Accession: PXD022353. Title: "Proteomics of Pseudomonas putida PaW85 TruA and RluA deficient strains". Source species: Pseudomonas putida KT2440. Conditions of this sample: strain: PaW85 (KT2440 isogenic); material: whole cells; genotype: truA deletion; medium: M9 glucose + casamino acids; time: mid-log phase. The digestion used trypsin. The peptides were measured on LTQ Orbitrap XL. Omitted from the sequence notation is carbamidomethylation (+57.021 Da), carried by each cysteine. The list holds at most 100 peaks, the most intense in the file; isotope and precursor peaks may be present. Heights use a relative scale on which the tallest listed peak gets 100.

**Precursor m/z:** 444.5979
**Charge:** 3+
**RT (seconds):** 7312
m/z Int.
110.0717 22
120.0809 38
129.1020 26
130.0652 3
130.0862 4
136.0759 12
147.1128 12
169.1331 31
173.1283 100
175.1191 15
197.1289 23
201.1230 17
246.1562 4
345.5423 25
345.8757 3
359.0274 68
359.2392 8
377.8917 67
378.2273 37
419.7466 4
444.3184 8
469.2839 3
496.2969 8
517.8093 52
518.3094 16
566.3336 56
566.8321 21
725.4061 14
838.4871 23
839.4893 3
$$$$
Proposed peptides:
* SLPPVLTQHIAR: 99%
PTMs: none
Chemical formula: C60H102N18O16
Intensity explained: 76%
Bonds covered: 9 of 11
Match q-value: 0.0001
Order not shown by the fragments: S1-L2, T7-Q8
Fragment assignments:
110.0717 imm(H)
169.1331 int. PV-CO
173.1283 a2
175.1191 y1
197.1289 int. PV
201.1230 b2
246.1562 y2
345.5423 y9³⁺
345.8757 y9³⁺ M+1
359.2392 y3
377.8917 y10³⁺
378.2273 y10³⁺ M+1
419.7466 y7²⁺
469.2839 y8²⁺
496.2969 y4
517.8093 y9²⁺
518.3094 y9²⁺ M+1
566.3336 y10²⁺
566.8321 y10²⁺ M+1
725.4061 y6
838.4871 y7
839.4893 y7 M+1